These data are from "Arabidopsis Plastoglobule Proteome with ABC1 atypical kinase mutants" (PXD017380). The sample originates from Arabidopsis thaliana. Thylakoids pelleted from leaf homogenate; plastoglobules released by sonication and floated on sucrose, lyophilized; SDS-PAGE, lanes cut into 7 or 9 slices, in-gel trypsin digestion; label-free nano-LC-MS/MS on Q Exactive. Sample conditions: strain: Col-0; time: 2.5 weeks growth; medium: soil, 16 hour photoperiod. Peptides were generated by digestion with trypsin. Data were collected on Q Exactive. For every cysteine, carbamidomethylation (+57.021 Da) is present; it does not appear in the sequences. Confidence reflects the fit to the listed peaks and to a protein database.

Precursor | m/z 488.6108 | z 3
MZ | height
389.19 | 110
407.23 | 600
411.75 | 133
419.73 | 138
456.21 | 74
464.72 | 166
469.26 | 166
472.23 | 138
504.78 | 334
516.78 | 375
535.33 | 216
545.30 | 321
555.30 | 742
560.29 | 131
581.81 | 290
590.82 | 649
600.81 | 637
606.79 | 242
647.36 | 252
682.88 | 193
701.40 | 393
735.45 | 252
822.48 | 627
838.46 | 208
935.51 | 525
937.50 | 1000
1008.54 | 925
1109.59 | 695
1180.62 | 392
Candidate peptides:
1) VALATADSSLKPYK: firm, 99%
Matched intensity: 68% | Bonds covered: 10 of 13 | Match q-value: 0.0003
Peak assignments: 407.23 = y3 | 411.75 = y7^2 | 469.26 = y8^2 | 504.78 = y9^2 | 535.33 = y4 | 555.30 = y10^2 | 581.81 = y11-H2O^2 | 590.82 = y11^2 | 647.36 = y12^2 | 682.88 = y13^2 | 735.45 = y6 | 822.48 = y7 | 937.50 = y8 | 1008.54 = y9 | 1109.59 = y10 | 1180.62 = y11